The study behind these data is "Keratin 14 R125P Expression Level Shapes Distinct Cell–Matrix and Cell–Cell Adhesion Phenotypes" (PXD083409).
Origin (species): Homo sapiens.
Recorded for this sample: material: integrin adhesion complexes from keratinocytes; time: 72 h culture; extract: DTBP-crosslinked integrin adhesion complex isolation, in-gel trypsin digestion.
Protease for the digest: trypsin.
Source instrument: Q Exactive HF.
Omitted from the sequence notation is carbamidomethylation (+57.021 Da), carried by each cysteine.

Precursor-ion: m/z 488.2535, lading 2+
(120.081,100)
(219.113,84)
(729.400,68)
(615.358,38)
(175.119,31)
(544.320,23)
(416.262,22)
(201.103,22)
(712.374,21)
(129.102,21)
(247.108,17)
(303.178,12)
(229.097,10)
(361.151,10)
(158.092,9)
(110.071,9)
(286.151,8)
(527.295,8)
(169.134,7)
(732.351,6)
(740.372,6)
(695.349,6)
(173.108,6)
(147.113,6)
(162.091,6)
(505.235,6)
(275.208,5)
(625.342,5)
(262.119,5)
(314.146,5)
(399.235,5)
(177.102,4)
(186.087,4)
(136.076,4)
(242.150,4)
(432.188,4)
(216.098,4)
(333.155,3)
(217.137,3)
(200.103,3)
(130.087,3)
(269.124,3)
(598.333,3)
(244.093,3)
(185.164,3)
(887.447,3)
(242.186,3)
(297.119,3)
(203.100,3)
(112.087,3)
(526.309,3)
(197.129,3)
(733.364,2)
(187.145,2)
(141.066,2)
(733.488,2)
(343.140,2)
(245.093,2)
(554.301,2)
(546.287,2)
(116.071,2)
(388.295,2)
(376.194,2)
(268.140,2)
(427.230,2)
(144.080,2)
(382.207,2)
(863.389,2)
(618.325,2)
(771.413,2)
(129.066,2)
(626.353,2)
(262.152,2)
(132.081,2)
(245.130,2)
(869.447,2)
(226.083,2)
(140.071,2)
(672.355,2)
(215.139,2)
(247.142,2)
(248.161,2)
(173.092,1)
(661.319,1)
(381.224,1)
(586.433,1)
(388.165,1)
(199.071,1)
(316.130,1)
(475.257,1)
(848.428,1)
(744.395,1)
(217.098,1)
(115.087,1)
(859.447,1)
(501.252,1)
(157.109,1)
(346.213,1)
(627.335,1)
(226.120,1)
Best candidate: (+42.01)-GFNAQLQR
Est. probability: 85%
Elemental formula: C42H66N14O13 | Calculated monoisotopic mass: 974.4934 Da | Matched intensity: 69% | Backbone bonds with an ion: 6 of 7 | Protein's organism: Homo sapiens | Measured neutral mass: 974.492 Da | Order taken from the database: G1-F2
Identified fragments: [(112.087, "Imm-R-NH3"), (120.081, "Imm-F"), (157.109, "y(1)-H2O"), (158.092, "y(1)-NH3"), (175.119, "y(1)"), (186.087, "internal NA"), (200.103, "internal AQ"), (219.113, "a(2)"), (229.097, "b(2)-H2O"), (242.150, "internal QL"), (247.108, "b(2)"), (262.119, "internal FN"), (286.151, "y(2)-NH3"), (303.178, "y(2)"), (314.146, "internal NAQ"), (333.155, "a(3)"), (343.140, "b(3)-H2O"), (361.151, "b(3)"), (399.235, "y(3)-NH3"), (416.262, "y(3)"), (427.230, "internal NAQL"), (432.188, "b(4)"), (526.309, "y(4)-H2O"), (527.295, "y(4)-NH3"), (544.320, "y(4)"), (598.333, "y(5)-NH3"), (615.358, "y(5)"), (712.374, "y(6)-NH3"), (729.400, "y(6)"), (859.447, "y(7)-NH3")]